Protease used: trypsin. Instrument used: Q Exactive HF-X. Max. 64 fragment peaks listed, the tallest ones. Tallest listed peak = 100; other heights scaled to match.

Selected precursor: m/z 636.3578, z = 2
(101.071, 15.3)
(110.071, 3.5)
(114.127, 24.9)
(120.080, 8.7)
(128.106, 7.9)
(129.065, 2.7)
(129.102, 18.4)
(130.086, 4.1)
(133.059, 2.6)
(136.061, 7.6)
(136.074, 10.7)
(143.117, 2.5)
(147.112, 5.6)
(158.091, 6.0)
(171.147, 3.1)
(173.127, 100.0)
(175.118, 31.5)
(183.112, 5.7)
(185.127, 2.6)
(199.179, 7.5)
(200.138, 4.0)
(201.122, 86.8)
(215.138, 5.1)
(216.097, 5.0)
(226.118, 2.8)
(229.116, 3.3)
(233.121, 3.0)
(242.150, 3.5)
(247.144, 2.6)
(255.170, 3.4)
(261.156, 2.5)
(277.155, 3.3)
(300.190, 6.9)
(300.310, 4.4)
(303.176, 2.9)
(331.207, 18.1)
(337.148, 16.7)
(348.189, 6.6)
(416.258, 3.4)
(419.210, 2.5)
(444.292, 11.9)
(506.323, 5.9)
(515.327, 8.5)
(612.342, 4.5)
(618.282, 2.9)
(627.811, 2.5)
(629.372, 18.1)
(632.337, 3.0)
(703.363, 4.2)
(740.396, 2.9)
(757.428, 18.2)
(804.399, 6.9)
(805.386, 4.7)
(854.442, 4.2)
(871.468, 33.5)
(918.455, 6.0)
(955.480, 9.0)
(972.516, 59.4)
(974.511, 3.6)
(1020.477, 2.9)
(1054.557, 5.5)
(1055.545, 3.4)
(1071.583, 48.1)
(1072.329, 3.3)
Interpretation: TVVTNQNALGVR
Match probability: 99%
Modified residues: none; Monoisotopic mass: 1270.6993 Da; Precursor mass error: +1.3 ppm; Cleavages seen: 9 of 11; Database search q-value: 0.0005; Precursor neutral mass: 1270.701 Da; Stretches of unproven order: T1-V2, G10-V11
Annotation: 175.118 [y1+]; 331.207 [y3+]; 444.292 [y4+]; 515.327 [y5+]; 629.372 [y6+]; 757.428 [y7+]; 871.468 [y8+]; 972.516 [y9+]; 1071.583 [y10+]; 201.122 [b2+]; 300.190 [b3+]; 158.091 [y1-NH3+]; 612.342 [y6-NH3+]; 740.396 [y7-NH3+]; 854.442 [y8-NH3+]; 1054.557 [y10-NH3+]; 183.112 [b2-H2O+]; 173.127 [a2+]; 185.127 [internal AL]; 216.097 [internal TN]; 242.150 [internal ALG]; 101.071 [imm. Q]